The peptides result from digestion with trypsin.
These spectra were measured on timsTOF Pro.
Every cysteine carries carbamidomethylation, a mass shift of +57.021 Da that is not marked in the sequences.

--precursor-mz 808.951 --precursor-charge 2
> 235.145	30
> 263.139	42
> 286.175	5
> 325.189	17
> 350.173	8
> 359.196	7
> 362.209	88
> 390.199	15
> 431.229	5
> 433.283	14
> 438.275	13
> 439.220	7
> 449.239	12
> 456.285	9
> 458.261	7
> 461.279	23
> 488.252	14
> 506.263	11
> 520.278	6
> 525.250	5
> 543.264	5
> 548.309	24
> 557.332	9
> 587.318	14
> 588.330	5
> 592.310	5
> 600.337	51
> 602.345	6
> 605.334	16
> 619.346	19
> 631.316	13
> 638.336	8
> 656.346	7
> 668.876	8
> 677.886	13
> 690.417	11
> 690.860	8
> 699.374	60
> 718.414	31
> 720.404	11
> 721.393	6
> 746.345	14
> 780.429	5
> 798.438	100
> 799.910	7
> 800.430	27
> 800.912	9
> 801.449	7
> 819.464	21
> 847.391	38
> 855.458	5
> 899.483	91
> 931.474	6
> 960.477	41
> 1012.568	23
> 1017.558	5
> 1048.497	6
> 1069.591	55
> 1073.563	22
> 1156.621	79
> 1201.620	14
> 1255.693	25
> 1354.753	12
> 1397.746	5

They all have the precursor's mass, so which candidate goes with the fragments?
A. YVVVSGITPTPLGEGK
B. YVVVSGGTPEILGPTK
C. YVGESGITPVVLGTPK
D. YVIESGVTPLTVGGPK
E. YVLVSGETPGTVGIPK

Choice A (YVVVSGITPTPLGEGK). Looking at matched b and y ions, we get 18 for A, 11 for B, 4 for C, 3 for D and 4 for E.

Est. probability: 99%
Annotated peaks: 390.20 y4 | 600.34 y6 | 798.44 y8 | 899.48 y9 | 1012.57 y10 | 1069.59 y11 | 1156.62 y12 | 1255.69 y13 | 1354.75 y14 | 677.89 y14(2+) | 263.14 b2 | 362.21 b3 | 461.28 b4 | 548.31 b5 | 605.33 b6 | 718.41 b7 | 819.46 b8 | 1017.56 b10 | 780.43 y8-H2O | 619.35 y13-H2O(2+) | 668.88 y14-H2O(2+) | 587.32 b6-H2O | 801.45 b8-H2O | 235.15 a2 | 433.28 a4 | 690.42 a7 | 800.43 p-NH3(2+) | 286.18 internal-VVS | 359.20 internal-SGIT